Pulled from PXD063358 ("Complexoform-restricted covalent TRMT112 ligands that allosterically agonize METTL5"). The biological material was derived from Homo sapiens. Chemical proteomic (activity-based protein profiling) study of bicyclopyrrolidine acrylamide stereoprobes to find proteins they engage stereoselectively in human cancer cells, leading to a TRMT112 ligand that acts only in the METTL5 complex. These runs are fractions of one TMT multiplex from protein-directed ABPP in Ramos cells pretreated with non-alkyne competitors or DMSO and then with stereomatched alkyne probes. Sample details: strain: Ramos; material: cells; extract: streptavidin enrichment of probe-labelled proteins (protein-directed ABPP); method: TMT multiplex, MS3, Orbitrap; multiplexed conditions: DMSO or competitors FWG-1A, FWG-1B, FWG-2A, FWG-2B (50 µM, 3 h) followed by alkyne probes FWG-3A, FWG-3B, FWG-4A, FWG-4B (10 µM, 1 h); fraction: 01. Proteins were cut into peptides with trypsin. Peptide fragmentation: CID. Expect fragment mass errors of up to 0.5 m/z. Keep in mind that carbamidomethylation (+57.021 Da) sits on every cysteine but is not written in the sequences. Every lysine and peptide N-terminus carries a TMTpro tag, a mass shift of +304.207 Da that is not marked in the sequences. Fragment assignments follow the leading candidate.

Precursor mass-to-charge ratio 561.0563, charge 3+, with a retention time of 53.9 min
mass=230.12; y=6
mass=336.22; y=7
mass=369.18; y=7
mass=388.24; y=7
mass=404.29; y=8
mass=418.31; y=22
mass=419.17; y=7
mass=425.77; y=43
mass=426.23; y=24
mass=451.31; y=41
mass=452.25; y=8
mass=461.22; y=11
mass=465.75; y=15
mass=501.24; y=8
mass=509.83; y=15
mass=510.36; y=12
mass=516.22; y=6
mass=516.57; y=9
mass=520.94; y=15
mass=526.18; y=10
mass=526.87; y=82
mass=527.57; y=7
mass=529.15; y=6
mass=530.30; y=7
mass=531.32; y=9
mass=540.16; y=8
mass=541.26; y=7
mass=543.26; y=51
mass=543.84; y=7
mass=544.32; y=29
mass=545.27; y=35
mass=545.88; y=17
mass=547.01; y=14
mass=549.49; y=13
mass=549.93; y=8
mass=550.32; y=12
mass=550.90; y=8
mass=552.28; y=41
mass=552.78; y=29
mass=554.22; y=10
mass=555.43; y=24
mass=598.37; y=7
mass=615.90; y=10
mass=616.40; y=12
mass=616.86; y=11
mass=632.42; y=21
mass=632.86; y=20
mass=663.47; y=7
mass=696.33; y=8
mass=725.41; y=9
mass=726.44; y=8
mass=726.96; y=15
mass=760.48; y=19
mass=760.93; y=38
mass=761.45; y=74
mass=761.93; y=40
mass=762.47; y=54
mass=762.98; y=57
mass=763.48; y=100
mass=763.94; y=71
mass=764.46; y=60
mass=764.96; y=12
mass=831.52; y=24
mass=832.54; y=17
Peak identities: 451.31 = y1, 663.47 = y3, 831.52 = y5, 632.42 = y6^2, 418.31 = b1, 425.77 = b2^2, 509.83 = b4^2, 616.40 = b6^2, 555.43 = precursor-H2O^3, 419.17 = b1 iso1, 452.25 = y1 iso1
Possible peptides: {"IKPAVIK": "40%", "IKPAVLK": "40%", "other": "20%"}
These differ only by I and L, which have the same mass.